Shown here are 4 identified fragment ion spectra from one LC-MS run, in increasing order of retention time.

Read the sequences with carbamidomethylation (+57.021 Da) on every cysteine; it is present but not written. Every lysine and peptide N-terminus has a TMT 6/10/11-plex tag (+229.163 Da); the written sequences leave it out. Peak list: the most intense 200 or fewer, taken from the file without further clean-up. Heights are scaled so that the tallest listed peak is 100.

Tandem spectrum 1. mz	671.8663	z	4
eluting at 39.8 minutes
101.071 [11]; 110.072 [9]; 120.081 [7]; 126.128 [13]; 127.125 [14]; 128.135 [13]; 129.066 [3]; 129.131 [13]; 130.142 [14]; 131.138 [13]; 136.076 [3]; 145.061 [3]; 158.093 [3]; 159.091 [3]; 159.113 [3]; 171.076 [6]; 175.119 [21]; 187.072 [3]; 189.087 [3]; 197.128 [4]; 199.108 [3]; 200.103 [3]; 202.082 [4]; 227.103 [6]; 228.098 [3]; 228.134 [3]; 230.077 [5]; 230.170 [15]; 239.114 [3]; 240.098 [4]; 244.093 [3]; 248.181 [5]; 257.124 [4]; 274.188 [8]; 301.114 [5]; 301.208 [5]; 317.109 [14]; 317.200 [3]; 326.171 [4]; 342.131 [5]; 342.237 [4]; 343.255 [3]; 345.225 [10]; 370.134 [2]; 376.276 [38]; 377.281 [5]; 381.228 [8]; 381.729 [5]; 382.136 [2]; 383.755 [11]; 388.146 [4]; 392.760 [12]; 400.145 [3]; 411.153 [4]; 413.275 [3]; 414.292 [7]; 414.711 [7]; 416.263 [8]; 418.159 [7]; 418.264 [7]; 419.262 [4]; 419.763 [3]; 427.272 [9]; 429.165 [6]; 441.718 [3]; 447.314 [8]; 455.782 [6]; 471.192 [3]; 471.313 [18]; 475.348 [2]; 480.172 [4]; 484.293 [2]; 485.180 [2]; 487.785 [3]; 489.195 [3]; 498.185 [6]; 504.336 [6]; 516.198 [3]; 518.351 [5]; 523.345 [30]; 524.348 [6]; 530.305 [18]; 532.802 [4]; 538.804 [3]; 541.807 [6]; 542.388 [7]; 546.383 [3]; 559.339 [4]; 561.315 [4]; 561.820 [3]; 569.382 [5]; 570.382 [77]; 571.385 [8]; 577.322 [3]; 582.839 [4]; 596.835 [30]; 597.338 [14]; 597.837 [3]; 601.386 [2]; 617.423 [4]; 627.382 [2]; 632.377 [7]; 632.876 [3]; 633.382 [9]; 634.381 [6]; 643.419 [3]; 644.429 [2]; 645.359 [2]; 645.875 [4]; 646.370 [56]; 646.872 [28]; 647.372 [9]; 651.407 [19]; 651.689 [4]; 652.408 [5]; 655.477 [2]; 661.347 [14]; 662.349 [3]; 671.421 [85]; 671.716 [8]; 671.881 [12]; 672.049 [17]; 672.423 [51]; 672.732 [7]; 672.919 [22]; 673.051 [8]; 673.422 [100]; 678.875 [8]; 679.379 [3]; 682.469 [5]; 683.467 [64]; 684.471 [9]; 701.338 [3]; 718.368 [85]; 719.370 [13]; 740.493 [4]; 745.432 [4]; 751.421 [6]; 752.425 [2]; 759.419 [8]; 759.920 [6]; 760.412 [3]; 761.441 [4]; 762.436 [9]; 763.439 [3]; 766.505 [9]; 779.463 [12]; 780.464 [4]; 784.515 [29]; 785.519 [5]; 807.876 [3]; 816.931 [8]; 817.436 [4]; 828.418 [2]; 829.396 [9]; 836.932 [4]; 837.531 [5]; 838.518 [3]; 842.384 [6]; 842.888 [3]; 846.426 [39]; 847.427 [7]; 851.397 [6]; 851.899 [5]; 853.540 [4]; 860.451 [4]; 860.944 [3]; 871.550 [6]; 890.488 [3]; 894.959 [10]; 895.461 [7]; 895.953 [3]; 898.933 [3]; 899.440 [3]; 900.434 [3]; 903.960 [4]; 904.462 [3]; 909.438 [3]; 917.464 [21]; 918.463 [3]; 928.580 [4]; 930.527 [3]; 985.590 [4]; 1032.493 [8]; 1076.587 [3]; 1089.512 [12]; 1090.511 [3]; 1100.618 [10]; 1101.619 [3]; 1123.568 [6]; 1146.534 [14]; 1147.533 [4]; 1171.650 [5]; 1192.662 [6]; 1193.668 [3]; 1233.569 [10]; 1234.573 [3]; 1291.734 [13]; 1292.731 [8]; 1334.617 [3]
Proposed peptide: EKEEFAVPEN(deam)SSVQQFK
How sure: very high, 98%
Also possible: none
Calculated monoisotopic mass: 2683.4313 Da
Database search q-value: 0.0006
Species: Rattus norvegicus
Residues the ladder does not order: E1-E4, P8-E9
Marked peaks:
376.28: y1
523.35: y2
651.41: y3
779.46: y4
487.79: b4++
561.32: b5++
1192.66: b6
596.84: b6++
1291.73: b7
646.37: b7++
759.42: b9++
816.93: b10++
860.45: b11++
903.96: b12++
762.44: y4-NH3
894.96: b12-H2O++
326.17: internal VPE
342.13: internal PEN(deam)
429.17: internal PEN(deam)S
516.20: internal PEN(deam)SS
101.07: Imm-Q
120.08: Imm-F
230.17: whole tag
126.13: tag reporter
127.13: tag reporter
128.14: tag reporter
129.13: tag reporter
130.14: tag reporter
131.14: tag reporter
377.28: y1 13C
524.35: y2 13C
561.82: b5++ 13C
597.34: b6++ 13C
597.84: b6++ 13C2
646.87: b7++ 13C
647.37: b7++ 13C2
652.41: y3 13C
759.92: b9++ 13C
763.44: y4-NH3 13C
780.46: y4 13C
817.44: b10++ 13C
895.46: b12-H2O++ 13C
904.46: b12++ 13C
1193.67: b6 13C
1292.73: b7 13C

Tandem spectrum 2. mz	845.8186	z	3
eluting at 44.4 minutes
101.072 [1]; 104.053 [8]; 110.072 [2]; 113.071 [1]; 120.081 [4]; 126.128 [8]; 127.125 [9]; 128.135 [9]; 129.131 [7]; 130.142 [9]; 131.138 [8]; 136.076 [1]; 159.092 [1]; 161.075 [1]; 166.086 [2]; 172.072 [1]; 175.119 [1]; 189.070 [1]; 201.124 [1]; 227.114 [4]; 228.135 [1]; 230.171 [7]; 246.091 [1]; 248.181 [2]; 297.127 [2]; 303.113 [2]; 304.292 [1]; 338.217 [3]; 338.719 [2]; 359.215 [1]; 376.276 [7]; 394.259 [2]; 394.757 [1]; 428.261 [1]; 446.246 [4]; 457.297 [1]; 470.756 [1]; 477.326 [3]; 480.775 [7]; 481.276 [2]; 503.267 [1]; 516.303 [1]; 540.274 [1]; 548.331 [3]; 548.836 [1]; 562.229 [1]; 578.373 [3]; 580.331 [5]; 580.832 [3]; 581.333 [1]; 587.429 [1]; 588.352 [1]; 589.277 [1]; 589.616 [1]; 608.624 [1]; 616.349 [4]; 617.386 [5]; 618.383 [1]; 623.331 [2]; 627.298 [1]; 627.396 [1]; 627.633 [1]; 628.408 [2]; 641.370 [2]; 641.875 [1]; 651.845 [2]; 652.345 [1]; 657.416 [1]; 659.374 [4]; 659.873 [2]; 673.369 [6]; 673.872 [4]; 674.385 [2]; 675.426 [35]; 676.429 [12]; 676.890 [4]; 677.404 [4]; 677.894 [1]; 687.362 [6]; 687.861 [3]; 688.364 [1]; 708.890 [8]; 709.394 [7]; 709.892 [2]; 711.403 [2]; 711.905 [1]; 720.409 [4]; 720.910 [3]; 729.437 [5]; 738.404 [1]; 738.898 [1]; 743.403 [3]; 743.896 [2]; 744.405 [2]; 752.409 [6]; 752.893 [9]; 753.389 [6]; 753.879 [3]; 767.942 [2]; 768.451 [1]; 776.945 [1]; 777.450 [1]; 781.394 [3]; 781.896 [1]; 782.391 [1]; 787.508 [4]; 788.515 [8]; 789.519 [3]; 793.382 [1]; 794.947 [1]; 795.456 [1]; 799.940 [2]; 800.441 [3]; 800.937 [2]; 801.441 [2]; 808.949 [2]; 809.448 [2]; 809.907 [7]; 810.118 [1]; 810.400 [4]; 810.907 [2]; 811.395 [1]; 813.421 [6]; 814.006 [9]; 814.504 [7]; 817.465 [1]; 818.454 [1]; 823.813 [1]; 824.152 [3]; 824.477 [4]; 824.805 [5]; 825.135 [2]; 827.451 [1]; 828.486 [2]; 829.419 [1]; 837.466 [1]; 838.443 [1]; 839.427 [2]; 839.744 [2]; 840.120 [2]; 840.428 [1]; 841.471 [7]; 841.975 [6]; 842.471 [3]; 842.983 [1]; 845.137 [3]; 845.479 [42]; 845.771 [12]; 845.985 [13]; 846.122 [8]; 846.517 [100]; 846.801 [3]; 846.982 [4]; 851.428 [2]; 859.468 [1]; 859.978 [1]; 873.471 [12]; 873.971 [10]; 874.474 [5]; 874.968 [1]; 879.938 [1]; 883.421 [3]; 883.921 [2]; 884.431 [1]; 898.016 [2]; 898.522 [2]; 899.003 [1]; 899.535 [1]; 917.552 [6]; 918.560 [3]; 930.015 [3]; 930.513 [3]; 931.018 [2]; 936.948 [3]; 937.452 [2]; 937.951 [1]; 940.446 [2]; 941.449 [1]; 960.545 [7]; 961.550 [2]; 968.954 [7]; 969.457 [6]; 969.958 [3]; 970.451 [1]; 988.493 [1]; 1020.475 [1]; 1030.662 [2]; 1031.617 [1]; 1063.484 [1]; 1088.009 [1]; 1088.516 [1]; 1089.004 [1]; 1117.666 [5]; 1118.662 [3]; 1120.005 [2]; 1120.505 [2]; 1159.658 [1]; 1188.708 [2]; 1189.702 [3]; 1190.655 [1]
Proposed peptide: KAEPM(ox)QWASLELPTTK selected as M+2
How sure: high, 85%
Also possible: KAEP(ox)MQWASLELPTTK selected as M+2, very low, 10%
Too few site-determining ions to place the modification firmly.
Calculated monoisotopic mass: 2532.4230 Da
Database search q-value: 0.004
Species: Rattus norvegicus
Residues the ladder does not order: A2-E3, P4-M5
Marked peaks under the best match:
376.28: y1
477.33: y2
578.37: y3
675.43: y4
338.22: y4++
788.52: y5
917.55: y6
1117.67: y8
1188.71: y9
587.43: b1
787.51: b3
394.26: b3++
516.30: b5++
1159.66: b6
580.33: b6++
673.37: b7++
708.89: b8++
752.41: b9++
808.95: b10++
873.47: b11++
930.02: b12++
657.42: y4-H2O
743.40: b9-H2O++
743.90: b9-NH3++
799.94: b10-H2O++
800.44: b10-NH3++
823.81: parent-CH4SO+++
201.12: internal SL
101.07: Imm-Q
104.05: Imm-M
159.09: Imm-W
230.17: whole tag
126.13: tag reporter
127.13: tag reporter
128.14: tag reporter
129.13: tag reporter
130.14: tag reporter
131.14: tag reporter
338.72: y4++ 13C
394.76: b3++ 13C
580.83: b6++ 13C
581.33: b6++ 13C2
673.87: b7++ 13C
676.43: y4 13C
709.39: b8++ 13C
709.89: b8++ 13C2
789.52: y5 13C
800.94: b10-NH3++ 13C
801.44: b10-NH3++ 13C2
809.45: b10++ 13C
824.15: parent-CH4SO+++ 13C
873.97: b11++ 13C
874.47: b11++ 13C2
874.97: b11++ 13C3
918.56: y6 13C
930.51: b12++ 13C
931.02: b12++ 13C2
1118.66: y8 13C
1189.70: y9 13C

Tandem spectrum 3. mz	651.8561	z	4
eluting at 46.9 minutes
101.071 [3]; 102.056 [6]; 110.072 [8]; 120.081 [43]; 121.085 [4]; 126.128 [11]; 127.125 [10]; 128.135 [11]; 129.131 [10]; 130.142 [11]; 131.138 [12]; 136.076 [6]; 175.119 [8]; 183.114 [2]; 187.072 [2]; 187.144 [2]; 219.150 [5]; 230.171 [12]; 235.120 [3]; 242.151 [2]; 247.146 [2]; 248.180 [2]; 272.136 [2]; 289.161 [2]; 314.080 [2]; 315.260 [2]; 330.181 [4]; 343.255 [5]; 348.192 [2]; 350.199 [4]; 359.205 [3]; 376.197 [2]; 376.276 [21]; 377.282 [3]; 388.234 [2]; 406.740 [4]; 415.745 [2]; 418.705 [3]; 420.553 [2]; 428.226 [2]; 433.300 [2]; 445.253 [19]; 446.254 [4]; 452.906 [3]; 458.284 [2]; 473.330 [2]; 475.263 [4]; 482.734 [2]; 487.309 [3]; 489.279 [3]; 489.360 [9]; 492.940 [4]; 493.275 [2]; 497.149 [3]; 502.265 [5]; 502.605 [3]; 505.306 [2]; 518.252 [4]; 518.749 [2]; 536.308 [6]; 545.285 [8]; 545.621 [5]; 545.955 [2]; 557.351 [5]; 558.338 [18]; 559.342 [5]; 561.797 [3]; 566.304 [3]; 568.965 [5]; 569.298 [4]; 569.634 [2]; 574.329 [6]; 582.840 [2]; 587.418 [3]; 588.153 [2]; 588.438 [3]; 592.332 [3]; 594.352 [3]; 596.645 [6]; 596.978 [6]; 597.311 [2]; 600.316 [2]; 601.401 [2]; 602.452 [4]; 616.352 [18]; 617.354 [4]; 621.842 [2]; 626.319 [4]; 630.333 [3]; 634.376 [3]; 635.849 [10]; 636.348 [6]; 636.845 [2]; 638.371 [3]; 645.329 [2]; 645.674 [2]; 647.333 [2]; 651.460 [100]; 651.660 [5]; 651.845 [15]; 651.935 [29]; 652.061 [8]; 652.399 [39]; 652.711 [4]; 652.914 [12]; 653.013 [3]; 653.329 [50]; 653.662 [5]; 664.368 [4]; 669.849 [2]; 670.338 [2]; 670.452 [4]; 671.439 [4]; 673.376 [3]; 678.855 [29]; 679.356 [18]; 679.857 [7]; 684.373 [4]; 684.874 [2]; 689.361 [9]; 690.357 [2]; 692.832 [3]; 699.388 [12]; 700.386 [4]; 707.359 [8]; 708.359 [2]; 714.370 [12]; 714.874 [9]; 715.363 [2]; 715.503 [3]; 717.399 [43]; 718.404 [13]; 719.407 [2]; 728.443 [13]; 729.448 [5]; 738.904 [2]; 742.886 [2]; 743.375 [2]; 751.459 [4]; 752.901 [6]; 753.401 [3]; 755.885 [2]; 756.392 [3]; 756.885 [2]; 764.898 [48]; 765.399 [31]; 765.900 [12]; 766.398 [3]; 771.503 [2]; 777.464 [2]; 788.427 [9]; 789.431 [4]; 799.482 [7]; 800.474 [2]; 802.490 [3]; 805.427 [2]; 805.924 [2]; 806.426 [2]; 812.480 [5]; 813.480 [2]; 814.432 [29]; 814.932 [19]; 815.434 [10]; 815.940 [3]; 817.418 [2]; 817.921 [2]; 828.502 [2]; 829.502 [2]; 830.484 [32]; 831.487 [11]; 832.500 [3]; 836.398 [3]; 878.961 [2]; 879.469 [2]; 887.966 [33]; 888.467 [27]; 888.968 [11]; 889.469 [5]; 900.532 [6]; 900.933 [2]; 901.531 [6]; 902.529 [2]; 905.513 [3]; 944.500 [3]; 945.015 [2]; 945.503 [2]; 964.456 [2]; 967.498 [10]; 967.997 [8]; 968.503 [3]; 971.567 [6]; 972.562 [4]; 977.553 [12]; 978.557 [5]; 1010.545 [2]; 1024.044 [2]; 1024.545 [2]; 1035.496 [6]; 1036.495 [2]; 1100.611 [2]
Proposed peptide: ISGETIFVTAPHEATAGIIGVNR, carrying a sodium ion in place of a proton (+21.982 Da) at an undetermined site
How sure: high, 90%
Also possible: none
Species: Rattus norvegicus
Marked peaks:
175.12: y1
289.16: y2
388.23: y3
445.25: y4
558.34: y5
728.44: y7
799.48: y8
900.53: y9
971.57: y10
561.80: y11++
630.33: y12++
420.55: y12+++
678.86: y13++
452.91: y13+++
714.37: y14++
764.90: y15++
814.43: y16++
887.97: y17++
944.50: y18++
343.26: b1
487.31: b3
616.35: b4
717.40: b5
830.48: b6
977.55: b7
817.42: b13++
967.50: b17++
1024.04: b18++
272.14: y2-NH3
428.23: y4-NH3
669.85: y13-H2O++
670.34: y13-NH3++
755.89: y15-H2O++
756.39: y15-NH3++
805.43: y16-H2O++
878.96: y17-H2O++
699.39: b5-H2O
812.48: b6-H2O
315.26: a1
802.49: a6
187.07: internal GE
219.15: internal FV-CO
235.12: internal PH
242.15: internal AGI
247.15: internal FV
330.18: internal FVT-H2O
348.19: internal FVT
102.06: Imm-E
110.07: Imm-H
120.08: Imm-F
230.17: whole tag
126.13: tag reporter
127.13: tag reporter
128.14: tag reporter
129.13: tag reporter
130.14: tag reporter
131.14: tag reporter
121.09: Imm-F 13C
446.25: y4 13C
559.34: y5 13C
617.35: b4 13C
679.36: y13++ 13C
679.86: y13++ 13C2
700.39: b5-H2O 13C
714.87: y14++ 13C
718.40: b5 13C
719.41: b5 13C2
729.45: y7 13C
765.40: y15++ 13C
765.90: y15++ 13C2
766.40: y15++ 13C3
805.92: y16-H2O++ 13C
806.43: y16-H2O++ 13C2
813.48: b6-H2O 13C
814.93: y16++ 13C
815.43: y16++ 13C2
815.94: y16++ 13C3
817.92: b13++ 13C
831.49: b6 13C
879.47: y17-H2O++ 13C
888.47: y17++ 13C
888.97: y17++ 13C2
889.47: y17++ 13C3
901.53: y9 13C
902.53: y9 13C2
968.00: b17++ 13C
968.50: b17++ 13C2
972.56: y10 13C
978.56: b7 13C
1024.55: b18++ 13C

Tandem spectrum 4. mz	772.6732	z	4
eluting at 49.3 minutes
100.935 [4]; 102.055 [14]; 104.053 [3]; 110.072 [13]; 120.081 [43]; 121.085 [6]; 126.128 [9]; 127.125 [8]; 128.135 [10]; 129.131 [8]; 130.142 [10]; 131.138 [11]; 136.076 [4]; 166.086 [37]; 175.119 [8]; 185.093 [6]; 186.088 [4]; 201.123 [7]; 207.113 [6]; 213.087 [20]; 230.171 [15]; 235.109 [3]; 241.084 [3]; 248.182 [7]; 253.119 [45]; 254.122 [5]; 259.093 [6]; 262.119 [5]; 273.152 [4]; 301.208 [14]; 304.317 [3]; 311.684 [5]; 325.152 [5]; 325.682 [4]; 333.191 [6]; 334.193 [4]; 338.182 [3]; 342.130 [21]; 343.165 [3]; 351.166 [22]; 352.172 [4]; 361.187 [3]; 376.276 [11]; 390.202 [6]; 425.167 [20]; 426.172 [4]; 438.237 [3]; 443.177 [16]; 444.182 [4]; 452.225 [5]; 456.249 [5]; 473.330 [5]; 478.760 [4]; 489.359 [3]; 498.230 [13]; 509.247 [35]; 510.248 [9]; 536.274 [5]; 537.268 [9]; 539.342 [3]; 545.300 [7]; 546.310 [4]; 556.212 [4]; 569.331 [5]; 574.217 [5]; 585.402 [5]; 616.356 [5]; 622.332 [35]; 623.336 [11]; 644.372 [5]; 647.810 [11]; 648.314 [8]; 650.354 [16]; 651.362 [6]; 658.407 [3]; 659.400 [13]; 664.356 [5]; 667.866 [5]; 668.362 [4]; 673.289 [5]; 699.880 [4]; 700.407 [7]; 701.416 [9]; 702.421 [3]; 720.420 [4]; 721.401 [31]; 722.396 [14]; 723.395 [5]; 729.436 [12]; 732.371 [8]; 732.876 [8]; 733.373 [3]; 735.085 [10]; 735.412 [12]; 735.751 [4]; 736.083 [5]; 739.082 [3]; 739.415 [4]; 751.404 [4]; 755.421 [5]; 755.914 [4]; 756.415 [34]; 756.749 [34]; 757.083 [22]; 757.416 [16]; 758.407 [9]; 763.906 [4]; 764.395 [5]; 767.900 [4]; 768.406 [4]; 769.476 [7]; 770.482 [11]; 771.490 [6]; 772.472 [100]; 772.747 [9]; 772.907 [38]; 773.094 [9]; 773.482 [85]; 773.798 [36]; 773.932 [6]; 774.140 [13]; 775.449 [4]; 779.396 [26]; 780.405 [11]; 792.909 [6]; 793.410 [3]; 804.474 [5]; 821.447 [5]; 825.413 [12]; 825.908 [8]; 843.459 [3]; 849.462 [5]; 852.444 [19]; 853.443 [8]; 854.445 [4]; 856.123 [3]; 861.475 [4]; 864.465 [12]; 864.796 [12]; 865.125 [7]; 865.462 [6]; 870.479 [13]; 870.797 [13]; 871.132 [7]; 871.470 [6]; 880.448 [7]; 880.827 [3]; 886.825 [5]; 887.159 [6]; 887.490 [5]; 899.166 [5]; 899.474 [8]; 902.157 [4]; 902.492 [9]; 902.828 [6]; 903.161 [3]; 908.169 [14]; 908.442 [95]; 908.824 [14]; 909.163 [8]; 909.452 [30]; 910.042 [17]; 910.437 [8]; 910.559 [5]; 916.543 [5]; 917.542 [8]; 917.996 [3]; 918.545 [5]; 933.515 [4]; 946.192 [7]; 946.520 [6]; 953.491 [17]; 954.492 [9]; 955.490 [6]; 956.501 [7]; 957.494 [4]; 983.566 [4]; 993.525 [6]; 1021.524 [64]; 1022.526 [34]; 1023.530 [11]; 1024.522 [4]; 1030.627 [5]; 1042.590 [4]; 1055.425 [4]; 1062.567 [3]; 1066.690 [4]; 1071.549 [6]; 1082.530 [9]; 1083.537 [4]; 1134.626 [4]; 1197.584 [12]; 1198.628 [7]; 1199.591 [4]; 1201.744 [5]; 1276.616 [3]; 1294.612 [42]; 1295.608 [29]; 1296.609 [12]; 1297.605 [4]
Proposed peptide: APM(ox)VNPTLGAHEADFLKPSGTLISF
How sure: high, 90%
Also possible: AP(ox)MVNPTLGAHEADFLKPSGTLISF, very low, 10%
Too few site-determining ions to place the modification firmly.
Calculated monoisotopic mass: 3086.6516 Da
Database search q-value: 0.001
Species: Rattus norvegicus
Residues the ladder does not order: P2-M3, P6-T7, L8-H11, F15-K17, P18-T21
Marked peaks under the best match:
166.09: y1
253.12: y2
821.45: y8
301.21: b1
545.30: b3
644.37: b4
758.41: b5
956.50: b7
667.87: b11++
732.37: b12++
767.90: b13++
825.41: b14++
756.42: b17+++
870.48: b21+++
908.17: b22+++
235.11: y2-H2O
768.41: parent-NH3++++
456.25: internal PSGTL
569.33: internal PSGTLI
102.06: Imm-E
104.05: Imm-M
110.07: Imm-H
120.08: Imm-F
230.17: whole tag
126.13: tag reporter
127.13: tag reporter
128.14: tag reporter
129.13: tag reporter
130.14: tag reporter
131.14: tag reporter
121.09: Imm-F 13C
254.12: y2 13C
668.36: b11++ 13C
732.88: b12++ 13C
733.37: b12++ 13C2
756.75: b17+++ 13C
757.08: b17+++ 13C2
757.42: b17+++ 13C3
825.91: b14++ 13C

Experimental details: The material is from Rattus norvegicus. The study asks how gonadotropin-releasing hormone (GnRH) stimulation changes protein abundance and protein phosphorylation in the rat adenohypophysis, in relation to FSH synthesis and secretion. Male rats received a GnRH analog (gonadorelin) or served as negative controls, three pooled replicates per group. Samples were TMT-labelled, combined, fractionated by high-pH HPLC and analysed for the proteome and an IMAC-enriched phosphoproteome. Sample conditions: material: adenohypophysis; multiplexed conditions: negative control and GnRH (gonadorelin) treated. Proteolysis: trypsin. Instrument and fragmentation method: Q Exactive HF, HCD.